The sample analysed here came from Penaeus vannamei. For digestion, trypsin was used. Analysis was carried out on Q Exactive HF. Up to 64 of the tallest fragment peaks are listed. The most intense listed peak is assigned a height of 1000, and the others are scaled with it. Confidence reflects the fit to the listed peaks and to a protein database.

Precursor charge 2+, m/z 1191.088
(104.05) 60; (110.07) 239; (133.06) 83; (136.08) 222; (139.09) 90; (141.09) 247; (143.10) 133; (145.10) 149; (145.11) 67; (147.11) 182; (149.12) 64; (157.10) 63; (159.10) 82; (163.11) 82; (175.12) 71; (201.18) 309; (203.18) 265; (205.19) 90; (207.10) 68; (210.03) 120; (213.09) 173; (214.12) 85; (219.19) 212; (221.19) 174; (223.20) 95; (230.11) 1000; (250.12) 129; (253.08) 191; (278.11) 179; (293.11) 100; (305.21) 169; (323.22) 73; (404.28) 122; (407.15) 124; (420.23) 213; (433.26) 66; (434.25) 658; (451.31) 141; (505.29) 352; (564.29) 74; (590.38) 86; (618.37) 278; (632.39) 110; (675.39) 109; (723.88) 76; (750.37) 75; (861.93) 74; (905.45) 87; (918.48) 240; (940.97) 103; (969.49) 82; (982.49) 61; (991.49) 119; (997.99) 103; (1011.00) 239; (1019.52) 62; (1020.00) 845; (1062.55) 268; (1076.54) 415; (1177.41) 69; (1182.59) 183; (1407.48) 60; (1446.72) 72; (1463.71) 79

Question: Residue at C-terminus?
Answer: That is asparagine (N).

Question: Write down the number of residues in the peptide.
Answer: 21 residues long.

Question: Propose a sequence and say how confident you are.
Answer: [+304.2054]-EALGGADSGLRDFESATGIPN
Confidence: 0.99
Other contenders: none close

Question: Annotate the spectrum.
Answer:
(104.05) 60 [unassigned]; (110.07) 239 [unassigned]; (133.06) 83 [y(1)]; (136.08) 222 [unassigned]; (139.09) 90 [unassigned]; (141.09) 247 [unassigned]; (143.10) 133 [unassigned]; (145.10) 149 [unassigned]; (145.11) 67 [unassigned]; (147.11) 182 [unassigned]; (149.12) 64 [unassigned]; (157.10) 63 [unassigned]; (159.10) 82 [unassigned]; (163.11) 82 [unassigned]; (175.12) 71 [unassigned]; (201.18) 309 [unassigned]; (203.18) 265 [unassigned]; (205.19) 90 [unassigned]; (207.10) 68 [unassigned]; (210.03) 120 [unassigned]; (213.09) 173 [y(2)-NH3]; (214.12) 85 [unassigned]; (219.19) 212 [unassigned]; (221.19) 174 [unassigned]; (223.20) 95 [unassigned]; (230.11) 1000 [y(2)]; (250.12) 129 [unassigned]; (253.08) 191 [unassigned]; (278.11) 179 [unassigned]; (293.11) 100 [unassigned]; (305.21) 169 [unassigned]; (323.22) 73 [unassigned]; (404.28) 122 [unassigned]; (407.15) 124 [unassigned]; (420.23) 213 [unassigned]; (433.26) 66 [unassigned]; (434.25) 658 [b(1)]; (451.31) 141 [unassigned]; (505.29) 352 [b(2)]; (564.29) 74 [unassigned]; (590.38) 86 [a(3)]; (618.37) 278 [b(3)]; (632.39) 110 [unassigned]; (675.39) 109 [b(4)]; (723.88) 76 [b(12)++]; (750.37) 75 [unassigned]; (861.93) 74 [b(14)++]; (905.45) 87 [b(15)++]; (918.48) 240 [b(7)]; (940.97) 103 [b(16)++]; (969.49) 82 [unassigned]; (982.49) 61 [b(17)-H2O++]; (991.49) 119 [b(17)++]; (997.99) 103 [unassigned]; (1011.00) 239 [b(18)-H2O++]; (1019.52) 62 [unassigned]; (1020.00) 845 [b(18)++]; (1062.55) 268 [unassigned]; (1076.54) 415 [b(19)++]; (1177.41) 69 [unassigned]; (1182.59) 183 [parent-NH3++]; (1407.48) 60 [unassigned]; (1446.72) 72 [unassigned]; (1463.71) 79 [y(14)]